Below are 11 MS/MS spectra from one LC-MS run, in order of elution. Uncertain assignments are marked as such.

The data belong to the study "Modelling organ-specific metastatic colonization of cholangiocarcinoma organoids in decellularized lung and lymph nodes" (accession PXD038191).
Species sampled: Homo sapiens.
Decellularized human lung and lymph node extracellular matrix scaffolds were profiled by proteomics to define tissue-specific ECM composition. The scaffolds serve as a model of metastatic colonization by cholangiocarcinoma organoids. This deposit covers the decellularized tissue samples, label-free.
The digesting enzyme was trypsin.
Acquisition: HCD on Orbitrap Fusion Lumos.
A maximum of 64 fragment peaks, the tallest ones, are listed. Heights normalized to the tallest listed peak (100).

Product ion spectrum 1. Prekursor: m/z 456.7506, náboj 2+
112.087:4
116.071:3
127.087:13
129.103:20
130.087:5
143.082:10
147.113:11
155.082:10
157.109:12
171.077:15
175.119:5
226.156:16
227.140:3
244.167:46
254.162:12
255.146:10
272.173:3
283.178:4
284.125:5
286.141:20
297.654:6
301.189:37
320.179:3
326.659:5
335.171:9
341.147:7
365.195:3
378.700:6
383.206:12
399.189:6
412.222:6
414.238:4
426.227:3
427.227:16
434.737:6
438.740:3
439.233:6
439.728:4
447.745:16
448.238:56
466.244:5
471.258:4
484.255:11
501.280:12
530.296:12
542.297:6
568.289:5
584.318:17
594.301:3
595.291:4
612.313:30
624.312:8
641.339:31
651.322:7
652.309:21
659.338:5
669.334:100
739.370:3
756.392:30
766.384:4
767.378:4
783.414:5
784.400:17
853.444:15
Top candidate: RPETQGPK [0.99]
Formula: C38H65N13O13 | Monoisotopic mass: 911.4825 Da | Explained intensity: 73% | Bonds covered: 7 of 7 | Species: Homo sapiens | Precursor neutral mass: 911.487 Da
Peak identities: b6 = 669.334, prec-NH3++ = 448.238, y2 = 244.167, y3 = 301.189, a6 = 641.339, y7 = 756.392, b5 = 612.313, b6-NH3 = 652.309, y1-H2O = 129.103, a5 = 584.318, prec-H2O++ = 447.745, y2-H2O = 226.156, internal GP-CO = 127.087, y5 = 530.296, b2 = 254.162, b3 = 383.206, y1 = 147.113, b4 = 484.255, internal GP = 155.082, b6++ = 335.171, b6-H2O = 651.322, y7++ = 378.700, b5-H2O++ = 297.654, y4-NH3 = 412.222, y6 = 659.338, b4-H2O = 466.244, y1-NH3 = 130.087, b6-NH3++ = 326.659, b5-NH3 = 595.291, b7 = 766.384, R-NH3 immonium = 112.087, y3-H2O = 283.178, b3-H2O = 365.195, y7-NH3 = 739.370, b5-H2O = 594.301, y2-NH3 = 227.140

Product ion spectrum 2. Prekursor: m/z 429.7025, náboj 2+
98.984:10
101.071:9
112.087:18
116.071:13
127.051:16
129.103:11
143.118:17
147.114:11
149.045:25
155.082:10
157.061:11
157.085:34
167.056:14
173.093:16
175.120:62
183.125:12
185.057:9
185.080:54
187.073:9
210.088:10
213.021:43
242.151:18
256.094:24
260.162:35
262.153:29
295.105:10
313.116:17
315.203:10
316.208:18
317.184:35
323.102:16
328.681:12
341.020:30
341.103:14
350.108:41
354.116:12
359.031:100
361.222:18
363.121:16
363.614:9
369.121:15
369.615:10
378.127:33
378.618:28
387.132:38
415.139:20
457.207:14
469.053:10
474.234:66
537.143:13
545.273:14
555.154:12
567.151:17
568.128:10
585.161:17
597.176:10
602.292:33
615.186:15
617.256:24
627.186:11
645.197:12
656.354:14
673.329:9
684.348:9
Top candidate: no reliable match
Precursor neutral mass: 857.390 Da

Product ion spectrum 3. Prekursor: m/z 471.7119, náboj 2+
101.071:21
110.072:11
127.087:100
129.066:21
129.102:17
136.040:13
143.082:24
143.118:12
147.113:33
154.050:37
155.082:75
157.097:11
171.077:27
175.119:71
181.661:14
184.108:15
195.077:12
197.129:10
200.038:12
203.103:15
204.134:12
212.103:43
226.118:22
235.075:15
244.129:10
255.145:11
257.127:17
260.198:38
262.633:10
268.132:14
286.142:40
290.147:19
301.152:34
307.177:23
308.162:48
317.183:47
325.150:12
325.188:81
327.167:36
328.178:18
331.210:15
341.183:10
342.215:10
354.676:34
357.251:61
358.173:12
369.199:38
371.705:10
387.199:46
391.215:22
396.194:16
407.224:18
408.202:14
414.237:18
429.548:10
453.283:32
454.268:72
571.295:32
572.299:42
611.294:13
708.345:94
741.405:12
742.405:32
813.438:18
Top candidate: SM(ox)PSHPDR [0.99]
Formula: C37H59N13O14S | Monoisotopic mass: 941.4025 Da | Explained intensity: 20% | Bonds covered: 6 of 7 | Precursor neutral mass: 941.409 Da
Peak identities: y6 = 708.345, y1 = 175.119, y3 = 387.199, y6++ = 354.676, b2-CH4SO = 171.077, y2 = 290.147, b2 = 235.075, b3-CH4SO = 268.132, y5 = 611.294, H immonium = 110.072, y4++ = 262.633

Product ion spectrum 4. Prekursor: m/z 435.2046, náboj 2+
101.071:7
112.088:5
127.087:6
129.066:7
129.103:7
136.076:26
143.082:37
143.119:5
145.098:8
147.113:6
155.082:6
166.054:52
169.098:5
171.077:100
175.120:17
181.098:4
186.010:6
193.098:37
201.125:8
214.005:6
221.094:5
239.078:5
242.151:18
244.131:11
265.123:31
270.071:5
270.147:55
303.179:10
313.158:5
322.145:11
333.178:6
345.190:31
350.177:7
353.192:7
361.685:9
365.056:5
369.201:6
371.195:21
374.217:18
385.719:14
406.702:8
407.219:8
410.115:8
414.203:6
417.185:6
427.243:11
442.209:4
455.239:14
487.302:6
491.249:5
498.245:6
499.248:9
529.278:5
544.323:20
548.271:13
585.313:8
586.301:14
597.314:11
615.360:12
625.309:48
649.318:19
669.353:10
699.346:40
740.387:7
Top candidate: GYTGSAGEK [0.90]
Formula: C36H56N10O15 | Monoisotopic mass: 868.3927 Da | Explained intensity: 14% | Bonds covered: 5 of 8 | Species: Homo sapiens | Precursor neutral mass: 868.395 Da
Peak identities: a2 = 193.098, Y immonium = 136.076, y7 = 649.318, y6 = 548.271, b3 = 322.145, y1-H2O = 129.103, y1 = 147.113, y3 = 333.178, y5 = 491.249, b2 = 221.094

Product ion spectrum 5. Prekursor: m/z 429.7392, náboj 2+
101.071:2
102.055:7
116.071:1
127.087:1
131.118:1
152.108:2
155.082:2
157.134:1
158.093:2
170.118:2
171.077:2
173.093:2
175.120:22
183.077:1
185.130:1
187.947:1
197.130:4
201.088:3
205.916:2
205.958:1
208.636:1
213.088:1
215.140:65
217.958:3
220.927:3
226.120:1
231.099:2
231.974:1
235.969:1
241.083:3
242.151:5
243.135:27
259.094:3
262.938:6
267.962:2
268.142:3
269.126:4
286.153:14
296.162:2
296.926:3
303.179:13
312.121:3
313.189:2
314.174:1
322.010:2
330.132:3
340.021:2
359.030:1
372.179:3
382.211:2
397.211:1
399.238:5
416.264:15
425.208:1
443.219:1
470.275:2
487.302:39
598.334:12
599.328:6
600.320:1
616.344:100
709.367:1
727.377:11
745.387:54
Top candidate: LEEALQR [0.95]
Formula: C36H63N11O13 | Monoisotopic mass: 857.4607 Da | Explained intensity: 87% | Bonds covered: 6 of 6 | Precursor neutral mass: 857.464 Da
Peak identities: y5 = 616.344, a2 = 215.140, y6 = 745.387, y4 = 487.302, b2 = 243.135, y1 = 175.120, y3 = 416.264, y2-NH3 = 286.153, y2 = 303.179, y5-H2O = 598.334, y6-H2O = 727.377, E immonium = 102.055, y3-NH3 = 399.238, internal LQ = 242.151, internal EA = 201.088, internal EEA = 330.132, internal EE = 259.094, internal EE-H2O = 241.083, b3 = 372.179, internal EEA-H2O = 312.121, y1-NH3 = 158.093, internal EA-CO = 173.093, y4-NH3 = 470.275, internal ALQ = 313.189, Q immonium = 101.071, internal EAL-H2O = 296.162, internal EE-CO = 231.099, internal AL-CO = 157.134, internal EAL = 314.174, b4 = 443.219, internal EA-H2O = 183.077, internal AL = 185.130, b4-H2O = 425.208

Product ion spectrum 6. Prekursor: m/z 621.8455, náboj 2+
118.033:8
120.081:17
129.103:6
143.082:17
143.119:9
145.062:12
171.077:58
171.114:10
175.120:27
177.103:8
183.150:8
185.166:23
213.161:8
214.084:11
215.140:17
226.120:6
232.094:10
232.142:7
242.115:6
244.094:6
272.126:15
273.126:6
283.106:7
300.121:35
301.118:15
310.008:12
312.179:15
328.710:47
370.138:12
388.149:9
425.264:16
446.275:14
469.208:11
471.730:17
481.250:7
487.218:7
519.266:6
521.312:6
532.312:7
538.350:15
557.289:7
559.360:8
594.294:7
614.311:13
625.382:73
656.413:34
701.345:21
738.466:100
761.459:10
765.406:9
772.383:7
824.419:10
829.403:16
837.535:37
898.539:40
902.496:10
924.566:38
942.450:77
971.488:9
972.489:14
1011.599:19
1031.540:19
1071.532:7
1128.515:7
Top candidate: SGSSSVLSLLHR [0.99]
Formula: C52H91N17O18 | Monoisotopic mass: 1241.6728 Da | Explained intensity: 35% | Bonds covered: 10 of 11 | Species: Homo sapiens | Precursor neutral mass: 1241.676 Da
Peak identities: y6 = 738.466, y5 = 625.382, y8 = 924.566, y7 = 837.535, y1 = 175.120, y9 = 1011.599, y3 = 425.264, y2 = 312.179, y4 = 538.350, b4-H2O = 301.118, b2 = 145.062, b3-H2O = 214.084, b3 = 232.094, b5-H2O = 388.149, b6-H2O = 487.218

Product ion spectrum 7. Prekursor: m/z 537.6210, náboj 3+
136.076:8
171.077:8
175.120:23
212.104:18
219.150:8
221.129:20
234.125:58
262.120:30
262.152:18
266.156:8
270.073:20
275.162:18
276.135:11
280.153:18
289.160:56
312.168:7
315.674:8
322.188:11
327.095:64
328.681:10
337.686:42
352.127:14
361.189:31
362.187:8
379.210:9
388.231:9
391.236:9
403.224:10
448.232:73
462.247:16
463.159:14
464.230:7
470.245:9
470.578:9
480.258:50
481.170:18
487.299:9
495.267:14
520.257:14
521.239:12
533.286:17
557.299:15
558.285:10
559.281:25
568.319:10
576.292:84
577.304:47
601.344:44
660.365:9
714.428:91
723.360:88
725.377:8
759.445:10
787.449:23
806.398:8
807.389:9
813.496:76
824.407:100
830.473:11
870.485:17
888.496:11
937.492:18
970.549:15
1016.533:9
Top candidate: QHTPLPLGSADYRR [0.80]
Precursor neutral mass: 1609.841 Da
Peak identities: y7 = 824.407, b5++ = 289.160, b5 = 577.304, b6++ = 337.686, b11++ = 559.281, y1 = 175.120, b7 = 787.449, b5-H2O++ = 280.153, y8 = 937.492, b6-H2O++ = 328.681, y7-NH3 = 807.389, y9-H2O = 1016.533, Y immonium = 136.076, y7-H2O = 806.398, b4 = 464.230

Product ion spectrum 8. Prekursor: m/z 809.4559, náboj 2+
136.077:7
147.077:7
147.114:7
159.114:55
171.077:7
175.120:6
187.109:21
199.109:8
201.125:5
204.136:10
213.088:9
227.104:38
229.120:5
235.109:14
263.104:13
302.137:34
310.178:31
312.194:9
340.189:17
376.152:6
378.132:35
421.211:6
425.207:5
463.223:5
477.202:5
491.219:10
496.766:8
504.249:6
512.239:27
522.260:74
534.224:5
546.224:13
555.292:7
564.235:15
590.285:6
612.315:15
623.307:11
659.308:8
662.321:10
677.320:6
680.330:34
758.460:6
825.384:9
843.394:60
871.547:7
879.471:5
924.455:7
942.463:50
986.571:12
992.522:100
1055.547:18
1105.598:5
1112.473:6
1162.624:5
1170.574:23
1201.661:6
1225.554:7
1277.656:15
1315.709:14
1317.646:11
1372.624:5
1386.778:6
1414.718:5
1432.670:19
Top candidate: RDIIFLLDGSANVGK [0.90]
Formula: C72H120N20O22 | Monoisotopic mass: 1616.8886 Da | Explained intensity: 8% | Bonds covered: 7 of 14 | Species: Homo sapiens | Precursor neutral mass: 1616.897 Da
Peak identities: y2-NH3 = 187.109, b12 = 1315.709, b8 = 986.571, y2 = 204.136, y1 = 147.114, b7 = 871.547, b6 = 758.460, b11 = 1201.661

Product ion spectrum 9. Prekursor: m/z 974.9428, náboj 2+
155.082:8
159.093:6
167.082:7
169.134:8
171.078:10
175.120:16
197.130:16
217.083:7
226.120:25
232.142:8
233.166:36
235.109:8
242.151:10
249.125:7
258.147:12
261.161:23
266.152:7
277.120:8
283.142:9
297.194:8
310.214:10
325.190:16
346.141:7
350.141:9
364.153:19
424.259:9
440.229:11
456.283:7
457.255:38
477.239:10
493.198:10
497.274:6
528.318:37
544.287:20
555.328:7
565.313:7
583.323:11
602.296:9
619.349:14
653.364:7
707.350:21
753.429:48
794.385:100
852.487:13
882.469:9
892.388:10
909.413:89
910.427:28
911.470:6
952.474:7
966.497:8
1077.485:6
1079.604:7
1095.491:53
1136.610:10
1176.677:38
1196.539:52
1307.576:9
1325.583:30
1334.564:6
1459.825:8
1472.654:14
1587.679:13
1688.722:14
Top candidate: LFTDFETWDSYSPQGR [0.99]
Formula: C89H121N21O29 | Monoisotopic mass: 1947.8639 Da | Explained intensity: 61% | Bonds covered: 13 of 15 | Species: Homo sapiens | Precursor neutral mass: 1947.871 Da
Peak identities: y7 = 794.385, y8 = 909.413, y9 = 1095.491, y10 = 1196.539, y4 = 457.255, a2 = 233.166, y11 = 1325.583, internal PQ = 226.120, b2 = 261.161, y6 = 707.350, y5 = 544.287, internal FTD = 364.153, y1 = 175.120, y14 = 1688.722, y12 = 1472.654, y13 = 1587.679, y4-NH3 = 440.229, b4 = 477.239, internal TDFE = 493.198, y8-NH3 = 892.388, internal PQG = 283.142, y11-H2O = 1307.576, y2 = 232.142, internal FE = 277.120, internal FTD-H2O = 346.141, internal FT = 249.125, internal TD = 217.083, y9-H2O = 1077.485, W immonium = 159.093

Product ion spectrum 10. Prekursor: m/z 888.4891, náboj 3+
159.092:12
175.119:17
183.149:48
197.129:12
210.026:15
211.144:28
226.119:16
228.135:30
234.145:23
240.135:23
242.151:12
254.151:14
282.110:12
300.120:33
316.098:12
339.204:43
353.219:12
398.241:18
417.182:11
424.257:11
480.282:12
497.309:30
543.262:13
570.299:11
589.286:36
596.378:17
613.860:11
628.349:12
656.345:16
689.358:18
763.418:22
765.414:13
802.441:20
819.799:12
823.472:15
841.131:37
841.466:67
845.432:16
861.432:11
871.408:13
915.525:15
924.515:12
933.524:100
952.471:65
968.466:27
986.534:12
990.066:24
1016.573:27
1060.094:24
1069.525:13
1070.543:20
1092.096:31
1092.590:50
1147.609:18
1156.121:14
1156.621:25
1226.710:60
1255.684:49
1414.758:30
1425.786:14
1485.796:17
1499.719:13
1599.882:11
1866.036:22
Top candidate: AAPLQGM(ox)LPGLLAPLRTLSGTPEESK [0.90]
Formula: C117H199N31O37S | Monoisotopic mass: 2662.4364 Da | Explained intensity: 43% | Bonds covered: 10 of 25 | Species: Homo sapiens | Precursor neutral mass: 2662.445 Da
Peak identities: y18++ = 933.524, y24+++ isotope = 841.466, y21++ isotope = 1092.590, internal PLQ = 339.204, y24+++ = 841.131, y5 = 589.286, y21++ = 1092.096, y13 = 1414.758, y22++ isotope = 1156.621, y19++ = 990.066, y21-CH4SO++ = 1060.094, b3 = 240.135, y2 = 234.145, y18 = 1866.036, y22-NH3++ = 1147.609, y14 = 1485.796, internal PLQGM(ox)L = 656.345, y22++ = 1156.121, internal PLQGM(ox) = 543.262, y18-H2O++ = 924.515, b4 = 353.219

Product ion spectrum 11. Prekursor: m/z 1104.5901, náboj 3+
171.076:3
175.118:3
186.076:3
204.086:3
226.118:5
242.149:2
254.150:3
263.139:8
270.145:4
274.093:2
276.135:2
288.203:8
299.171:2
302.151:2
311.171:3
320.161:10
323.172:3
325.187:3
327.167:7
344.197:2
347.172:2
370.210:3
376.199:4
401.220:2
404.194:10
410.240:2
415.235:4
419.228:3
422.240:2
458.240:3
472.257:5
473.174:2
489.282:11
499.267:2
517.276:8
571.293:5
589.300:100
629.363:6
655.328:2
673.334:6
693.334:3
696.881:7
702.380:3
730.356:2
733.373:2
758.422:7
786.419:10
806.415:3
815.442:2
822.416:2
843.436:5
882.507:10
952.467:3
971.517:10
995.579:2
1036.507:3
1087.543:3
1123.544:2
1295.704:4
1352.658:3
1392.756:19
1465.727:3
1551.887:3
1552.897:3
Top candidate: AANLHGELTESTQLLILDPPQVPTQLEDIR [0.90]
Formula: C145H239N39O49 | Monoisotopic mass: 3310.7409 Da | Explained intensity: 20% | Bonds covered: 12 of 29 | Species: Homo sapiens | Precursor neutral mass: 3310.748 Da
Peak identities: y12 = 1392.756, y8 = 971.517, y2 = 288.203, y12++ = 696.881, y11 = 1295.704, b7 = 693.334, b8 = 806.415, y1 = 175.118, b4 = 370.210, b13 = 1352.658, b14 = 1465.727, b10 = 1036.507, b14++ = 733.373, b11 = 1123.544, b7++ = 347.172